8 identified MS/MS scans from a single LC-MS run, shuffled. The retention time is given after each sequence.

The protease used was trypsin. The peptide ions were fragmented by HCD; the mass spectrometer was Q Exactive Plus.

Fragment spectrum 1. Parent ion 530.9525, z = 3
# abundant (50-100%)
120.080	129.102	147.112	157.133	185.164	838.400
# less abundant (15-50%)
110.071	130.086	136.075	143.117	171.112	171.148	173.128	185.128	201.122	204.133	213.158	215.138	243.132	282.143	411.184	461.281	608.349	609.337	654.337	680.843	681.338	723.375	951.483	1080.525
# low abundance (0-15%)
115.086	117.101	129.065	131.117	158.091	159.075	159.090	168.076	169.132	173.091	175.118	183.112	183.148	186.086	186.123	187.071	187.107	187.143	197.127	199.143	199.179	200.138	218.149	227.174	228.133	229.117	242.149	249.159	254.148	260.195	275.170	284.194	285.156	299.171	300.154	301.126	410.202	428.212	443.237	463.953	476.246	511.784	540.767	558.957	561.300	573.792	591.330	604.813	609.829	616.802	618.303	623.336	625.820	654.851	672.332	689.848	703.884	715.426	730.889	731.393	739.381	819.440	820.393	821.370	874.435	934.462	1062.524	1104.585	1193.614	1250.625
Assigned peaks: 120.080 -> Imm-F, 129.102 -> y1-H2O+, 130.086 -> y1-NH3+, 143.117 -> int(GL-CO), 147.112 -> y1+, 158.091 -> int(QG-CO), 171.112 -> int(GL), 185.164 -> a2+, 186.086 -> int(QG), 200.138 -> y2-H2O+, 201.122 -> y2-NH3+, 213.158 -> b2+, 215.138 -> int(LE-CO), 218.149 -> y2+, 228.133 -> int(VQ), 229.117 -> int(ID), 243.132 -> int(LE), 282.143 -> int(GLE-H2O), 285.156 -> int(VQG), 299.171 -> int(QGL), 300.154 -> int(GLE), 428.212 -> int(QGLE), 461.281 -> y4+, 476.246 -> y8++, 540.767 -> y9++, 608.349 -> y5+, 623.336 -> b6-NH3+, 625.820 -> y11++, 680.843 -> y12-H2O++, 681.338 -> y12-NH3++, 689.848 -> y12++, 723.375 -> y6+, 739.381 -> y13++, 820.393 -> y7-H2O+, 821.370 -> y7-NH3+, 838.400 -> y7+, 934.462 -> y8-NH3+, 951.483 -> y8+, 1062.524 -> y9-H2O+, 1080.525 -> y9+, 1193.614 -> y10+, 1250.625 -> y11+
What it could be:
* IVQGLEIDDFSRAK - 99%
Eluted at 80.3 min

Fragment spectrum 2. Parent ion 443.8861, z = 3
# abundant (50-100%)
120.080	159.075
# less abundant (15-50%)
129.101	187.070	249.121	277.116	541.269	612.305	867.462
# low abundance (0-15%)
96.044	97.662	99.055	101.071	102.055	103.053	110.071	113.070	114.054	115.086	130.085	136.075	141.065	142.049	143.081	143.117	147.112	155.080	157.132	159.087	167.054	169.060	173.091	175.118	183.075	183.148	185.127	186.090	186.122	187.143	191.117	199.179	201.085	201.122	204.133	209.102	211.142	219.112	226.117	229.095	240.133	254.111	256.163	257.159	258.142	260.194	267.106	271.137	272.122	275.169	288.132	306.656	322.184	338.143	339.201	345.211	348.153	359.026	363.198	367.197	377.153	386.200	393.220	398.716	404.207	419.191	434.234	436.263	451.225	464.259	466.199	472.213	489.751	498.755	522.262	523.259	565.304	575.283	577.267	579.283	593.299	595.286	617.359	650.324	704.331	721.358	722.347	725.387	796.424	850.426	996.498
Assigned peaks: 101.071 -> Imm-Q, 102.055 -> Imm-E, 110.071 -> Imm-H, 115.086 -> int(AA-CO), 120.080 -> Imm-F, 129.101 -> y1-H2O+, 130.085 -> y1-NH3+, 143.081 -> int(AA), 147.112 -> y1+, 157.132 -> int(AL-CO), 159.075 -> a2+, 169.060 -> b2-H2O+, 173.091 -> int(EA-CO), 183.075 -> int(EA-H2O), 185.127 -> int(AL), 187.070 -> b2+, 191.117 -> int(AF-CO), 201.085 -> int(EA), 209.102 -> int(AH), 219.112 -> int(AF), 249.121 -> int(FE-CO), 254.111 -> int(EAA-H2O), 256.163 -> int(AAL), 257.159 -> y2-H2O+, 258.142 -> y2-NH3+, 267.106 -> int(HE), 271.137 -> y4++, 272.122 -> int(EAA), 275.169 -> y2+, 277.116 -> int(FE), 306.656 -> y5++, 322.184 -> int(LAH), 338.143 -> int(AHE), 348.153 -> int(AFE), 363.198 -> y6++, 386.200 -> y3-H2O+, 393.220 -> int(ALAH), 398.716 -> y7++, 404.207 -> y3+, 419.191 -> int(AFEA), 434.234 -> y8++, 451.225 -> int(LAHE), 466.199 -> int(AHEQ), 489.751 -> y9-H2O++, 498.755 -> y9++, 523.259 -> y4-H2O+, 541.269 -> y4+, 612.305 -> y5+, 725.387 -> y6+, 796.424 -> y7+, 867.462 -> y8+, 996.498 -> y9+
What it could be:
* DAFEAALAHEQK - 99%
Eluted at 56.0 min

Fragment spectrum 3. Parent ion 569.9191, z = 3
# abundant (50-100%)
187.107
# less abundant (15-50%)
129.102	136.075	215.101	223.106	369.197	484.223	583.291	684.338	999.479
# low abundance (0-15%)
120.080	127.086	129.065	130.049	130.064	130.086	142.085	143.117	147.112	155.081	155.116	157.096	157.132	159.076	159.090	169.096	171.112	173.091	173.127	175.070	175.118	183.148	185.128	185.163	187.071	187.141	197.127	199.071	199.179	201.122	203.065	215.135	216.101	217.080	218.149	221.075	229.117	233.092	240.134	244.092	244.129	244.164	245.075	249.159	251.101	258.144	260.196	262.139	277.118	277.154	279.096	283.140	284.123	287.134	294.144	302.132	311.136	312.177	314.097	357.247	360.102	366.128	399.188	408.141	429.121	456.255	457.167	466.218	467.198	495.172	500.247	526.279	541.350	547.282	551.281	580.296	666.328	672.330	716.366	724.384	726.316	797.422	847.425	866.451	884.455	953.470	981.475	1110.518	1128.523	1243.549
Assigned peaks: 136.075 -> Imm-Y, 173.127 -> int(SI-CO), 175.070 -> int(DS-CO), 175.118 -> y1+, 187.107 -> a2+, 201.122 -> int(SI), 203.065 -> int(DS), 215.101 -> b2+, 217.080 -> int(DE-CO), 223.106 -> int(SY-CO), 233.092 -> int(SY-H2O), 245.075 -> int(DE), 251.101 -> int(SY), 279.096 -> int(YD), 284.123 -> b3-H2O+, 302.132 -> b3+, 312.177 -> y2+, 360.102 -> int(DED), 366.128 -> int(SYD), 369.197 -> y3+, 408.141 -> int(YDE), 466.218 -> y4-H2O+, 467.198 -> y4-NH3+, 484.223 -> y4+, 495.172 -> int(SYDE), 500.247 -> y9++, 583.291 -> y5+, 666.328 -> y6-H2O+, 684.338 -> y6+, 797.422 -> y7+, 866.451 -> y8-H2O+, 884.455 -> y8+, 981.475 -> y9-H2O+, 999.479 -> y9+, 1110.518 -> y10-H2O+, 1128.523 -> y10+, 1243.549 -> y11+
What it could be:
* DVSYDEDSITVDGHR - 99%
Eluted at 50.6 min

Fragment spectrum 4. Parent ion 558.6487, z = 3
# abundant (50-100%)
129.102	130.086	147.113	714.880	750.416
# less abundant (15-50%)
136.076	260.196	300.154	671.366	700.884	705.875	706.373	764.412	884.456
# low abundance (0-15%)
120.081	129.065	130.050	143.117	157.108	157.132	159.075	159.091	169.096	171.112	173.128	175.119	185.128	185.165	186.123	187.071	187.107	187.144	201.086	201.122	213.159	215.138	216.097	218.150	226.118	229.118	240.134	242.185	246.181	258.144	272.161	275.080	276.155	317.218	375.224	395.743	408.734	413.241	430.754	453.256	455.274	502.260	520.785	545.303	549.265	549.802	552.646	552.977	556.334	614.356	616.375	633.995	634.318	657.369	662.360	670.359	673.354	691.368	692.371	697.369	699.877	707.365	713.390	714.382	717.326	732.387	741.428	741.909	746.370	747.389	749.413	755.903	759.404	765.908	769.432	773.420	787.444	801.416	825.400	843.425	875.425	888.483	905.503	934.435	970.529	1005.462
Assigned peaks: 129.102 -> y1-H2O+, 130.086 -> y1-NH3+, 143.117 -> int(AV-CO), 147.113 -> y1+, 169.096 -> int(SV-H2O), 171.112 -> int(AV), 173.128 -> int(VT-CO), 187.107 -> int(SV), 187.144 -> int(TI-CO), 201.122 -> int(VT), 215.138 -> int(TI), 216.097 -> int(TN), 246.181 -> y2+, 272.161 -> int(AVT), 395.743 -> y7++, 453.256 -> y8++, 455.274 -> b4+, 520.785 -> b9++, 552.646 -> p-H2O+++, 552.977 -> p-NH3+++, 662.360 -> b12-H2O++, 670.359 -> b6+, 671.366 -> b12++, 705.875 -> b13-H2O++, 706.373 -> b13-NH3++, 714.880 -> b13++, 750.416 -> y14-H2O++, 755.903 -> b14-NH3++, 764.412 -> b14++, 769.432 -> b7+, 884.456 -> b8+, 888.483 -> y8-NH3+, 905.503 -> y8+
What it could be:
* RQAVTNVDRTISSVK - 99%
Eluted at 35.6 min

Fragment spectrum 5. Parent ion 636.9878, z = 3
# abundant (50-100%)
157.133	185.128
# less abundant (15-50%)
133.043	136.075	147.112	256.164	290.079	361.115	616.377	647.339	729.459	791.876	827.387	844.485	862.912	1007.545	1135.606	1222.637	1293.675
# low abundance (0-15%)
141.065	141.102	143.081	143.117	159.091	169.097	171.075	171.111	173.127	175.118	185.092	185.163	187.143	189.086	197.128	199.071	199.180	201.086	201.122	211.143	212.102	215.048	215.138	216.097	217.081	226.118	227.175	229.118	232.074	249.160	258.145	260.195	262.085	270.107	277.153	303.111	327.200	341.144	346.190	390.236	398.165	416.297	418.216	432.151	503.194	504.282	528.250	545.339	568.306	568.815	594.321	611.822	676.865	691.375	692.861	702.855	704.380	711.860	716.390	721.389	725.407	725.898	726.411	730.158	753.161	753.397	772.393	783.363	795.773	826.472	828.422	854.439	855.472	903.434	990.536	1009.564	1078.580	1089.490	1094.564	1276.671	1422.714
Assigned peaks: 133.043 -> Imm-C(cam), 136.075 -> Imm-Y, 143.081 -> int(AA), 147.112 -> y1+, 157.133 -> a2+, 185.128 -> b2+, 201.086 -> int(EA), 201.122 -> int(DL-CO), 216.097 -> int(ASG), 229.118 -> int(DL), 232.074 -> int(AC(cam)), 256.164 -> b3+, 260.195 -> y2+, 262.085 -> int(C(cam)E-CO), 290.079 -> int(C(cam)E), 303.111 -> int(AAC(cam)), 327.200 -> b4+, 361.115 -> int(AC(cam)E), 416.297 -> y3+, 432.151 -> int(AAC(cam)E), 504.282 -> y8++, 545.339 -> y4+, 568.306 -> y10++, 611.822 -> y11++, 616.377 -> y5+, 647.339 -> y12++, 702.855 -> y13-H2O++, 711.860 -> y13++, 729.459 -> y6+, 783.363 -> y14-NH3++, 791.876 -> y14++, 826.472 -> y7-H2O+, 827.387 -> y15++, 844.485 -> y7+, 862.912 -> y16++, 1007.545 -> y8+, 1078.580 -> y9+, 1135.606 -> y10+, 1222.637 -> y11+, 1293.675 -> y12+, 1422.714 -> y13+
What it could be:
* AIAAC(cam)EASGAYDLAERLK - 99%
Eluted at 87.5 min

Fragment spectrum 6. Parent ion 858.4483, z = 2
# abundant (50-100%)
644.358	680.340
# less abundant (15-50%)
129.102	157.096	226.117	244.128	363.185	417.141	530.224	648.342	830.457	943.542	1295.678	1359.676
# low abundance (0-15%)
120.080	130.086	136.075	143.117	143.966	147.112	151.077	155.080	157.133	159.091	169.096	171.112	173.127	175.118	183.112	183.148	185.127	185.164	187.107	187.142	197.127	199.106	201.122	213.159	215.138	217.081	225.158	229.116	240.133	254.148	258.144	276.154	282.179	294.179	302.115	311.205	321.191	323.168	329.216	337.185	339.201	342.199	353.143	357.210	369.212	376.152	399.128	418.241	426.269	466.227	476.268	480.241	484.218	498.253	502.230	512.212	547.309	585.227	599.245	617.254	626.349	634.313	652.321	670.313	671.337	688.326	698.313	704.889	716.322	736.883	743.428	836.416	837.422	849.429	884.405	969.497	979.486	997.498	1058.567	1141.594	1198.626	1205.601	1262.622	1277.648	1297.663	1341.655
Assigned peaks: 129.102 -> a2+, 130.086 -> y1-NH3+, 147.112 -> y1+, 155.080 -> int(PG), 157.096 -> b2+, 157.133 -> int(AL-CO), 169.096 -> int(PA), 173.127 -> int(SL-CO), 183.112 -> int(SL-H2O), 185.127 -> int(AL), 187.107 -> int(VS), 197.127 -> int(VP), 201.122 -> int(SL), 217.081 -> int(SE), 226.117 -> b3-H2O+, 229.116 -> int(DI), 244.128 -> b3+, 258.144 -> y2-H2O+, 276.154 -> y2+, 282.179 -> int(PAL), 302.115 -> int(PGM(ox)), 329.216 -> a4+, 339.201 -> b4-H2O+, 357.210 -> b4+, 363.185 -> y3+, 369.212 -> int(PALS), 376.152 -> int(M(ox)DI), 417.141 -> int(PGM(ox)D), 476.268 -> y4+, 498.253 -> int(PALSE), 530.224 -> int(PGM(ox)DI), 547.309 -> y5+, 617.254 -> int(PGM(ox)DIS), 626.349 -> y6-H2O+, 644.358 -> y6+, 648.342 -> y13-CH4SO++, 671.337 -> y13-H2O++, 680.340 -> y13++, 736.883 -> y14++, 743.428 -> y7+, 830.457 -> y8+, 943.542 -> y9+, 1058.567 -> y10+, 1198.626 -> y12-CH4SO+, 1205.601 -> y11+, 1262.622 -> y12+, 1295.678 -> y13-CH4SO+, 1341.655 -> y13-H2O+, 1359.676 -> y13+
What it could be:
* GVSLPGM(ox)DISVPALSEK - 99%
Eluted at 99.7 min

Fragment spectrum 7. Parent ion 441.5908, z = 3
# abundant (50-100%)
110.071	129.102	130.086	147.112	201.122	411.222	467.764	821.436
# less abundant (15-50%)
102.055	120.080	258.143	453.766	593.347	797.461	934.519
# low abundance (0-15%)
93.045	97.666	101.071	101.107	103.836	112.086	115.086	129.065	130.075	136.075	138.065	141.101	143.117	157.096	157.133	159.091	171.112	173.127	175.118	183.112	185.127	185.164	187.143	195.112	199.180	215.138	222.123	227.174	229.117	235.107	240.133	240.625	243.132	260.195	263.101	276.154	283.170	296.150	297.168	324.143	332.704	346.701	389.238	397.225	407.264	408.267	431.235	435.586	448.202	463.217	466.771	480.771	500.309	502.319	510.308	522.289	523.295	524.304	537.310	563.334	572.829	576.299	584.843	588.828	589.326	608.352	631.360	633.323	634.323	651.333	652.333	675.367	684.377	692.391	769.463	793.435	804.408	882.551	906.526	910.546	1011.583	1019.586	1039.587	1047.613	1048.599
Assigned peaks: 101.107 -> Imm-K, 102.055 -> Imm-E, 110.071 -> Imm-H, 112.086 -> Imm-R-NH3, 129.102 -> y1-H2O+, 130.086 -> y1-NH3+, 147.112 -> y1+, 159.091 -> Imm-W, 199.180 -> int(II-CO), 201.122 -> int(VE-CO), 215.138 -> int(EI-CO), 227.174 -> int(II), 229.117 -> int(VE), 240.625 -> b3++, 243.132 -> int(EI), 258.143 -> y2-H2O+, 276.154 -> y2+, 296.150 -> a2+, 297.168 -> b4++, 324.143 -> b2+, 346.701 -> b5++, 389.238 -> y3+, 411.222 -> b6++, 435.586 -> p-H2O+++, 463.217 -> b3-NH3+, 467.764 -> b7++, 500.309 -> y8++, 502.319 -> y4+, 524.304 -> b8++, 576.299 -> b4-NH3+, 588.828 -> b9++, 589.326 -> b9++ isotope, 593.347 -> y9++, 631.360 -> y5+, 675.367 -> b5-NH3+, 692.391 -> b5+, 804.408 -> b6-NH3+, 821.436 -> b6+, 906.526 -> a7+, 934.519 -> b7+
What it could be:
* HWRLVEIIEK - 99%
Eluted at 80.9 min

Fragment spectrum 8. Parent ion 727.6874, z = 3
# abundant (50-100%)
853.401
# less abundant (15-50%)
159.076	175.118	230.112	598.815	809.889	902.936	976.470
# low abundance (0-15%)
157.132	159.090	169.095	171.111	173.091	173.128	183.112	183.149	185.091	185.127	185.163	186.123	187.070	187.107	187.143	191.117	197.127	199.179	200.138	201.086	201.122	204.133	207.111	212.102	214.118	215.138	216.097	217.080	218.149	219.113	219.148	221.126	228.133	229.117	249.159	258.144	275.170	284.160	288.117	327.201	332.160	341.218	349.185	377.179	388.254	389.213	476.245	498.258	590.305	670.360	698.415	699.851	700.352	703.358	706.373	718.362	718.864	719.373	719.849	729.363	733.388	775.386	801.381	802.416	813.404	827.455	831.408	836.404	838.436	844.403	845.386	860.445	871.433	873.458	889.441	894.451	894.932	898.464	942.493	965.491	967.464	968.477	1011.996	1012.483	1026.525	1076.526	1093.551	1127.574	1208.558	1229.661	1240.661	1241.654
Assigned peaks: 159.076 -> b2+, 159.090 -> Imm-W, 169.095 -> int(VS-H2O), 171.111 -> int(GI), 175.118 -> y1+, 187.107 -> int(VS), 191.117 -> int(AF-CO), 201.122 -> int(VE-CO), 212.102 -> b3-H2O+, 219.113 -> int(AF), 228.133 -> int(GGI), 229.117 -> int(VE), 230.112 -> b3+, 349.185 -> a4+, 377.179 -> b4+, 476.245 -> b5+, 498.258 -> y3+, 590.305 -> y10-NH3++, 598.815 -> y10++, 699.851 -> y12++, 700.352 -> y12++ isotope, 719.849 -> y13-NH3++, 801.381 -> y14-NH3++, 809.889 -> y14++, 813.404 -> y6+, 844.403 -> y15-H2O++, 853.401 -> y15++, 902.936 -> y16++, 967.464 -> y17-H2O++, 976.470 -> y17++, 1011.996 -> y18++
What it could be:
* SAAFVSYGSDGGIRSVEHWR - 99%
Eluted at 80.4 min